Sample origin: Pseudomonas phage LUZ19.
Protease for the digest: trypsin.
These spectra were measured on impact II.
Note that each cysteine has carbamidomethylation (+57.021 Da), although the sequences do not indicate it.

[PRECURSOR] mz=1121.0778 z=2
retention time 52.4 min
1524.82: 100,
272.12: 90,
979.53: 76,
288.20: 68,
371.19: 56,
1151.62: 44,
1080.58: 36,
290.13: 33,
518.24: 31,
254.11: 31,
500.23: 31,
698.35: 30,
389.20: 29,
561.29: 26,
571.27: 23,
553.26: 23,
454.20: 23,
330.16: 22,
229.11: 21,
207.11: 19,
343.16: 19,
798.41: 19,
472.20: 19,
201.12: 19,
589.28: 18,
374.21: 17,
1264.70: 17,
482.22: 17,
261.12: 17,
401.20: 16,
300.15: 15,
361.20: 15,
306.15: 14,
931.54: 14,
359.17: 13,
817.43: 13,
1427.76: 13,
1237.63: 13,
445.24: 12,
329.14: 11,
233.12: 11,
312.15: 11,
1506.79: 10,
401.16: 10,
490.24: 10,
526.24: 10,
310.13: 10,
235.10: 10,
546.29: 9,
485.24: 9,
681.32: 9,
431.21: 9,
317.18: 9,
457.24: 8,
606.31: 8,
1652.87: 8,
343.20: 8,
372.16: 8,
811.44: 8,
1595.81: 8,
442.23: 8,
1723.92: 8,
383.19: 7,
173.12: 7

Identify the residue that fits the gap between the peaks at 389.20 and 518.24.
The separation is 129.04, consistent with glutamate (E) at residue mass 129.04.

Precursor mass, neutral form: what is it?
Mass (neutral) 2240.141 Da, computed as (m/z − 1.00728) × 2.

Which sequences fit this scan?
STTVEAQPYLATPAIHSADLR (99%)

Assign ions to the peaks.
b3-H2O+ (272.12) | y2+ (288.20) | b3+ (290.13) | int. VEA (300.15) | int. TVE-H2O (312.15) | int. EAQ (329.14) | int. TVE (330.16) | a4+ (361.20) | b4-H2O+ (371.19) | int. PYL (374.21) | b4+ (389.20) | int. TVEA (401.20) | int. TTVE (431.21) | int. PYLA (445.24) | y4-NH3+ (457.24) | b5-H2O+ (500.23) | b5+ (518.24) | int. PYLAT (546.29) | y5+ (561.29) | b6-H2O+ (571.27) | b6+ (589.28) | y6-NH3+ (681.32) | y6+ (698.35) | y7+ (811.44) | y9+ (979.53) | y10+ (1080.58) | y11+ (1151.62) | y12+ (1264.70) | y13+ (1427.76) | y14-H2O+ (1506.79) | y14+ (1524.82) | y15+ (1652.87) | y16+ (1723.92)

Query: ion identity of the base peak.
mz=1524.82; ion=y14+; description=the last 14 residues (PYLATPAIHSADLR), charge 1+